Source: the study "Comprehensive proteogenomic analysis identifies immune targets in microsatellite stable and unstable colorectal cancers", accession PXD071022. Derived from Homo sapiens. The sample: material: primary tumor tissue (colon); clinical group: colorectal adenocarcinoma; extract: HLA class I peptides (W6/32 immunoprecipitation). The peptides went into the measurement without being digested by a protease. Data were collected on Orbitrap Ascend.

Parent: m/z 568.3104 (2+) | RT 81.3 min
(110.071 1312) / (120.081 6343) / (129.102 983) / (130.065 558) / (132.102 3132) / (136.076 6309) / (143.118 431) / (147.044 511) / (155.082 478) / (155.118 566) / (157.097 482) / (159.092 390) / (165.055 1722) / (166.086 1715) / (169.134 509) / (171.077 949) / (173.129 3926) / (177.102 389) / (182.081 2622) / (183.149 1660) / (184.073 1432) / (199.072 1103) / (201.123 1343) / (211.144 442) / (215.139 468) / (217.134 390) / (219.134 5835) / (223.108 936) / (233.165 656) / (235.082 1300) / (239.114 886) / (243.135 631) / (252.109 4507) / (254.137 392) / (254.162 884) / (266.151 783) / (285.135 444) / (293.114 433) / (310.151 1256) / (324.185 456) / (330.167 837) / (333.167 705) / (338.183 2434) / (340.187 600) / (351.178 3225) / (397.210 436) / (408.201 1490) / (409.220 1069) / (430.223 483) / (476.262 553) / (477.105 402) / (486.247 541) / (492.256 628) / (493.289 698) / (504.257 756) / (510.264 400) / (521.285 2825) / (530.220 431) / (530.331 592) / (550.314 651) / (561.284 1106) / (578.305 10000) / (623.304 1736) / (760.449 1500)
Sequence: NHVGLGPIESI (99%)
PTMs: none | Chemical formula: C50H82N14O16 | Monoisotopic mass: 1134.6033 Da | Precursor error: +2.6 ppm | Intensity explained: 52% | Protein match: Mediator of RNA polymerase II transcription subunit 17 (MED17, Q9NVC6) | Residues: 553-563 | Protein's organism: Homo sapiens | Observed mass: 1134.606 Da
Annotation: imm H at 110.071, int. VG-CO at 129.102, y(1) at 132.102, int. GP at 155.082, int. VG at 157.097, int. PI-CO at 183.149, y(2)-H2O at 201.123, int. PI at 211.144, int. IE-CO at 215.139, y(2) at 219.134, b(2)-NH3 at 235.082, int. IE at 243.135, b(2) at 252.109, y(3)-H2O at 330.167, b(3)-H2O at 333.167, b(7) 2+ at 338.183, int. PIE at 340.187, b(3) at 351.178, int. GPIE at 397.210, b(4) at 408.201, a(5) at 493.289, b(5)-NH3 at 504.257, b(5) at 521.285, a(6) at 550.314, b(6)-NH3 at 561.284, b(6) at 578.305